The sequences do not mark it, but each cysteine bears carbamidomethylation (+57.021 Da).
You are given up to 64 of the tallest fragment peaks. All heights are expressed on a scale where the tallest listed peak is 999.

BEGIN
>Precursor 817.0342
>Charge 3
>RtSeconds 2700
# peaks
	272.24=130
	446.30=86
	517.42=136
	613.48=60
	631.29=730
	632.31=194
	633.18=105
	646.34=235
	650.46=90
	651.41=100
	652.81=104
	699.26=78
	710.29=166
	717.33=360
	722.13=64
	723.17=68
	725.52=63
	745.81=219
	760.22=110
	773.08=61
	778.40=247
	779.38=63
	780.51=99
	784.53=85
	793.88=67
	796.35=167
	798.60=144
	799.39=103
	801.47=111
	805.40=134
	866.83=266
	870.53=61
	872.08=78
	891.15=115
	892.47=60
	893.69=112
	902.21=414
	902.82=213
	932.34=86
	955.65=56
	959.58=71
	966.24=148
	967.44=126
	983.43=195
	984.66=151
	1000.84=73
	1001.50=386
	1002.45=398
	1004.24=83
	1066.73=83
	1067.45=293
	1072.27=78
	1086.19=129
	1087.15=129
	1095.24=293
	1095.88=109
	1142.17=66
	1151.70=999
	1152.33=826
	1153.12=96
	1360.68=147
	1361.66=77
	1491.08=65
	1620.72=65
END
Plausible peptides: {"NYTGDIM(+15.99)NFEM(+15.99)AAELAEAEGIK": "90%"}
Formula: C104H161N25O39S2
Backbone bonds with an ion: 9 of 21
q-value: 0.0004
Source protein: phosphoenolpyruvate--glycerone phosphotransferase (dhaK_1, A0A1F2PKU9)
Protein positions: 105-126
Measured neutral mass: 2448.081 Da
Order taken from the database: N1-F9, E10-A12, E14-L15, E19-G20
Ions assigned: 446.30 (y4), 517.42 (y5), 646.34 (y6), 699.26 (y7-18), 710.29 (b12(2+)), 717.33 (y7), 745.81 (b13(2+)), 801.47 (b14-18(2+)), 866.83 (b15(2+)), 893.69 (y16(2+) or b16-18(2+)), 902.21 (b16(2+)), 959.58 (y9), 1002.45 (b18(2+)), 1072.27 (b9), 1095.88 (b20(2+)), 1151.70 (b21(2+)), 1360.68 (y13-17), 1361.66 (y13-17 M+1), 1620.72 (y15-18)

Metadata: Species listed for the study: Acetobacterium wieringae and Anaerotignum neopropionicum DSM 3847. Recorded for this sample: strain: Acetobacterium wieringae strain JM + Anaerotignum neopropionicum DSM 3847; material: cell pellet; treatment: carbon monoxide with 20 mM acetate; medium: basal medium with 1 mM formate, 0.1 g/L yeast extract, 20 mM acetate, CO/N2/CO2 (50:30:20) headspace; time: day 15; extract: SDS lysate, in-gel trypsin digest; fraction: gel slice 2. The proteins had been digested by trypsin. Fragmentation by CID; spectra measured on LTQ Orbitrap. Fragment m/z values are accurate only to about 0.5.